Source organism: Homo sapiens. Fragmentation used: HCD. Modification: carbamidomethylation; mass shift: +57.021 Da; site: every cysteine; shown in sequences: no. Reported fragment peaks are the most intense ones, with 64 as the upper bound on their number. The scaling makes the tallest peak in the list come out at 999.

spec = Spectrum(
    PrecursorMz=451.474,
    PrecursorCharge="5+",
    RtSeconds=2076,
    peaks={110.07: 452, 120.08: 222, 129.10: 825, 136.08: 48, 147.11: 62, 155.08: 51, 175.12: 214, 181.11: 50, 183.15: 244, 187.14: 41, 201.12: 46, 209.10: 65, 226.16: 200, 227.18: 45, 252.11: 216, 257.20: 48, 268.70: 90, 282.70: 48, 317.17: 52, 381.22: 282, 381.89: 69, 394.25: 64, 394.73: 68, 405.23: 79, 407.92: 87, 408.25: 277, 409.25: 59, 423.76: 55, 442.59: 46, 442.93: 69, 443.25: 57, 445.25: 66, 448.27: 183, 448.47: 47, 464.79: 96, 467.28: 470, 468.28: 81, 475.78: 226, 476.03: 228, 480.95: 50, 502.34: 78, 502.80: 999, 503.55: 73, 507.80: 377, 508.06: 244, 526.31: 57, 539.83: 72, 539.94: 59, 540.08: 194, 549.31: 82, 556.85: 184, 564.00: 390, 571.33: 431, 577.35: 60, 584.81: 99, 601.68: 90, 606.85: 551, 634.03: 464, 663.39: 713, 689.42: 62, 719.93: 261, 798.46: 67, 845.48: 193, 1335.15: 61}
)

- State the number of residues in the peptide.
  Length: 21 residues.

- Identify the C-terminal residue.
  R, arginine.

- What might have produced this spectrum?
  - PKKPIGGHILAHASTTRISLR: 99%

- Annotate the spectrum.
  502.80 -> y9(2+); 663.39 -> y12(2+); 606.85 -> y11(2+); 467.28 -> y8(2+); 634.03 -> y18(3+); 110.07 -> H immonium; 571.33 -> y10(2+); 564.00 -> y16(3+); 381.22 -> y10(3+); 408.25 -> b8(2+); 719.93 -> y13(2+); 252.11 -> int GGH; 175.12 -> y1; 226.16 -> b2; 845.48 -> y16(2+); 556.85 -> b11(2+); 464.79 -> b9(2+); 601.68 -> y17(3+); 442.93 -> y12(3+)+i; 798.46 -> b8-NH3; 209.10 -> int AH; 423.76 -> y7(2+); 181.11 -> int AH-CO; 257.20 -> int KK; 282.70 -> b5(2+); 442.59 -> y12(3+); 201.12 -> int IS; 227.18 -> int IL

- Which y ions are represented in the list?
  y1, y7, y8, y9, y10, y11, y12, y13, y16, y17 and y18.

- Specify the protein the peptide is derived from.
  Meiotic recombination protein DMC1/LIM15 homolog (DMC1, Q14565), residues 284 to 304.

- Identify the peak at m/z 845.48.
  The signal at m/z 845.48 corresponds to y16(2+), namely the last 16 residues (GGHILAHASTTRISLR), charge 2+.